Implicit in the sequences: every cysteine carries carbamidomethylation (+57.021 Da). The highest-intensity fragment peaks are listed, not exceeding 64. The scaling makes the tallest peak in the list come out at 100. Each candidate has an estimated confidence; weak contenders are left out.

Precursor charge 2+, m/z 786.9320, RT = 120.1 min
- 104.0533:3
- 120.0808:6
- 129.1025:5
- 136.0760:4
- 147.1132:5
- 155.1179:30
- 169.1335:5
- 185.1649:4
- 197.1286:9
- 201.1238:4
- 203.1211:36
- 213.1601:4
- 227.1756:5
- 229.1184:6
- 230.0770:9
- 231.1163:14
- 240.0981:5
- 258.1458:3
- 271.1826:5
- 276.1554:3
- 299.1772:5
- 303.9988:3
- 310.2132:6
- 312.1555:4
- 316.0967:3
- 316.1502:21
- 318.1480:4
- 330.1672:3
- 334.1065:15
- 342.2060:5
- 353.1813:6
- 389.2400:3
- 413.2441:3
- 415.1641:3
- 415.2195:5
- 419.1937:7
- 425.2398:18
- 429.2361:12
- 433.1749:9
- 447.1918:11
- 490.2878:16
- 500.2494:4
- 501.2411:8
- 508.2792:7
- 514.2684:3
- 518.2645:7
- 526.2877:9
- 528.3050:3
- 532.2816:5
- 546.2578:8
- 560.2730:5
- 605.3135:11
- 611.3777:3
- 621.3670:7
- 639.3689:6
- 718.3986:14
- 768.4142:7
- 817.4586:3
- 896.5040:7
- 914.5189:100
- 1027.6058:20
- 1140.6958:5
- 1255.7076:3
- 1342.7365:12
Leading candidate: VMSDLLPVLDTLEK (prob. 99%)
Mods: none; Elemental formula: C70H121N15O23S; Theoretical neutral mass: 1571.8480 Da; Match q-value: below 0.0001; Protein: Protein GrpE (grpE, A0AAI8MKN9); Taxon: Helicobacter cinaedi; Order not shown by the fragments: V1-M2
What each peak is:
  104.0533 immonium M
  129.1025 y1-H2O
  147.1132 y1
  169.1335 PV-CO internal
  185.1649 VL-CO internal
  197.1286 PV internal
  201.1238 DL-CO internal
  203.1211 a2
  213.1601 VL internal
  227.1756 LL internal
  229.1184 DL internal
  231.1163 b2
  258.1458 y2-H2O
  276.1554 y2
  310.2132 LPV internal
  312.1555 LDT-H2O internal
  316.0967 MSD-H2O internal
  316.1502 SDL internal
  318.1480 b3
  330.1672 LDT internal
  334.1065 MSD internal
  389.2400 y3
  415.1641 b4-H2O
  425.2398 PVLD internal
  429.2361 SDLL internal
  433.1749 b4
  447.1918 MSDL internal
  490.2878 y4
  518.2645 a5
  526.2877 PVLDT internal
  546.2578 b5
  605.3135 y5
  639.3689 PVLDTL internal
  718.3986 y6
  817.4586 y7
  896.5040 y8-H2O
  914.5189 y8
  1027.6058 y9
  1140.6958 y10
  1255.7076 y11
  1342.7365 y12

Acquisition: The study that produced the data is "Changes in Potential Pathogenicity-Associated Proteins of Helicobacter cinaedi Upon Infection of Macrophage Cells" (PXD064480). Derived from Helicobacter cinaedi CCUG 18818 = ATCC BAA-847. Conditions of this sample: strain: ATCC BAA-847. The digestion used trypsin. Spectra from Q Exactive HF.